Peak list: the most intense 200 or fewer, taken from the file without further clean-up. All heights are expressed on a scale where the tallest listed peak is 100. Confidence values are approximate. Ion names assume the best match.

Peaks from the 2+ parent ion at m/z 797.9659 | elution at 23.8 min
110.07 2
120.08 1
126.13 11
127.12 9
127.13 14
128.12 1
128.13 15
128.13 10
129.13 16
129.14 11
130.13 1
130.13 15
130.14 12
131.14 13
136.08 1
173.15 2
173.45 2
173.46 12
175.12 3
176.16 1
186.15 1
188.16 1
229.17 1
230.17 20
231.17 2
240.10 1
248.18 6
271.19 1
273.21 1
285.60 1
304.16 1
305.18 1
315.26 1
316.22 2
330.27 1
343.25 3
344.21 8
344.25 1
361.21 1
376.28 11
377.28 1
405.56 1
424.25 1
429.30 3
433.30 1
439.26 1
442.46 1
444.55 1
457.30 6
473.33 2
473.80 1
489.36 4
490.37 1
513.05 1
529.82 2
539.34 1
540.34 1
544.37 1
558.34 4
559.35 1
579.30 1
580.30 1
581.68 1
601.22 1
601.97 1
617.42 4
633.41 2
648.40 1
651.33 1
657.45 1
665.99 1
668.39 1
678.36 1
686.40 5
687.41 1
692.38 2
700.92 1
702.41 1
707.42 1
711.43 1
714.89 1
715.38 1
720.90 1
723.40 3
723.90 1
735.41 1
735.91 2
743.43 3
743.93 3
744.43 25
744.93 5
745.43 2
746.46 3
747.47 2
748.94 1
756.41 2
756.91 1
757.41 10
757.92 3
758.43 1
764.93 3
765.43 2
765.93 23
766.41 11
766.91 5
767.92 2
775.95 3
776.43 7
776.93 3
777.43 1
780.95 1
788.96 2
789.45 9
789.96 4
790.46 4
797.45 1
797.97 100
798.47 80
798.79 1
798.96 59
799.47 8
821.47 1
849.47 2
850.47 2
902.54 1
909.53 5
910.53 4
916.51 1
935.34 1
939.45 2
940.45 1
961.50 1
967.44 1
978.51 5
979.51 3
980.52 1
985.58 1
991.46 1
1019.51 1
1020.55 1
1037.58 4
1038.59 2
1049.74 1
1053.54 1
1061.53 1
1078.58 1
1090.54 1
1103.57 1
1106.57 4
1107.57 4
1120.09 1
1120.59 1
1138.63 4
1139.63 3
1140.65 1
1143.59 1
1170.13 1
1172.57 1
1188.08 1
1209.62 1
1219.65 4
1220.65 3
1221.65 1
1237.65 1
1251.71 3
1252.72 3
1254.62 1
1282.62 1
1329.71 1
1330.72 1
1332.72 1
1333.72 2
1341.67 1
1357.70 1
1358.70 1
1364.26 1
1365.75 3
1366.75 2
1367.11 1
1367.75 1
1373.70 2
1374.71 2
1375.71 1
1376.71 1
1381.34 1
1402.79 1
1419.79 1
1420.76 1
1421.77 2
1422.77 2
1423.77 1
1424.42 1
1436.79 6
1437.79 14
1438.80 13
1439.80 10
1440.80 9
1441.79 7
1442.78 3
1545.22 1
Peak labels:
376.28 y1 +K(tmt)
489.36 y2 +L
617.42 y3 +Q
746.46 y4 +E
909.53 y5 +Y
1037.58 y6 +Q
1138.63 y7 +T
1251.71 y8 +L
344.21 b1 +(tmt)-N
457.30 b2 +L
558.34 b3 +T
686.40 b4 +Q
849.47 b5 +Y
978.51 b6 +E
1106.57 b7 +Q
1219.65 b8 +L
1020.55 y6-NH3
540.34 b3-H2O
668.39 b4-H2O
316.22 a1
429.30 a2
821.47 a5
788.96 p-H2O++
789.45 p-NH3++
797.97 p++
136.08 imm Y
230.17 intact tag
126.13 reporter
127.12 reporter
127.13 reporter
128.12 reporter
128.13 reporter
128.13 reporter
129.13 reporter
129.14 reporter
130.13 reporter
130.13 reporter
130.14 reporter
131.14 reporter
231.17 intact tag 13C
377.28 y1 13C
490.37 y2 13C
559.35 b3 13C
687.41 b4 13C
747.47 y4 13C
789.96 p-NH3++ 13C
790.46 p-NH3++ 13C2
798.47 p++ 13C
850.47 b5 13C
910.53 y5 13C
979.51 b6 13C
980.52 b6 13C2
1038.59 y6 13C
1107.57 b7 13C
1139.63 y7 13C
1220.65 b8 13C
1221.65 b8 13C2
1252.72 y8 13C
Hits:
1) (tmt)-NLTQYEQLK(tmt) - 99%
Monoisotopic mass: 1593.9132 Da; Explained intensity: 55%; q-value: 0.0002; Source protein: mRNA-decapping enzyme 1B (DCP1B, Q8IZD4)

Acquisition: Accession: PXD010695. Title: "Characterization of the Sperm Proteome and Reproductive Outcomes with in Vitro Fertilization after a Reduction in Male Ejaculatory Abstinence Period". Organism: Homo sapiens. Recorded for this sample: material: sperm from semen; clinical group: normal. The proteins underwent trypsin digestion. Instrument used: Orbitrap Fusion. Fragmentation used: HCD.